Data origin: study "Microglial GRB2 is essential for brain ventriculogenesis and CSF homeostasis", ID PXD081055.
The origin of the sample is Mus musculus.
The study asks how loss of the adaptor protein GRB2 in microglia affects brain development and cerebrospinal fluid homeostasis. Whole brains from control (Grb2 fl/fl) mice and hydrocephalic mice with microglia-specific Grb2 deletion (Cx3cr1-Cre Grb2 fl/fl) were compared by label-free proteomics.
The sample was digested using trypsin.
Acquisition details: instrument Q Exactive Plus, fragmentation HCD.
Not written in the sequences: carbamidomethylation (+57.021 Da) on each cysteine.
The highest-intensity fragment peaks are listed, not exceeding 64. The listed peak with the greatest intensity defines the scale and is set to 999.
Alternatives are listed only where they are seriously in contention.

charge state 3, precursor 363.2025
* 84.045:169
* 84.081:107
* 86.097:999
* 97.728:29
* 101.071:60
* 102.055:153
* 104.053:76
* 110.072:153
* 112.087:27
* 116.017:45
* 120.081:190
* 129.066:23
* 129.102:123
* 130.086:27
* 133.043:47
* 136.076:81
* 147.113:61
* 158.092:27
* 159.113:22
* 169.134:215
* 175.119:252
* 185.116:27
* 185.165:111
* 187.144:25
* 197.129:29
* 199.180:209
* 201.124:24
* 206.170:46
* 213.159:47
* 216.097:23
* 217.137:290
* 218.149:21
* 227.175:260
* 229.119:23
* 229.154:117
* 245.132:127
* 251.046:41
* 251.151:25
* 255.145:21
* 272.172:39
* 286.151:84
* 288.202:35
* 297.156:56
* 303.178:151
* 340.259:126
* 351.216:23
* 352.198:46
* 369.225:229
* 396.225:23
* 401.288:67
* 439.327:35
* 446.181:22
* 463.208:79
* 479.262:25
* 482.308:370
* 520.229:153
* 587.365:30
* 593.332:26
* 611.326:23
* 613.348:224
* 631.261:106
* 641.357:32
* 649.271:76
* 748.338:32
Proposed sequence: LIIVEGCQR (99%)
Formula: C46H82N14O14S; Monoisotopic mass: 1086.5856 Da; Error: +0.1 ppm; Matched intensity: 51%
Fragment annotation: immonium E-H2O at 84.05 | immonium L/I at 86.10 | immonium Q at 101.07 | immonium E at 102.06 | immonium R-NH3 at 112.09 | immonium C(cam) at 133.04 | y1-NH3 at 158.09 | y1 at 175.12 | int. IV-CO at 185.17 | a2 at 199.18 | int. VE-CO at 201.12 | int. IV at 213.16 | b2 at 227.18 | int. VE at 229.12 | y2-NH3 at 286.15 | y2 at 303.18 | b3 at 340.26 | b4 at 439.33 | y3-NH3 at 446.18 | y3 at 463.21 | y4 at 520.23 | y5-H2O at 631.26 | y5 at 649.27 | y6 at 748.34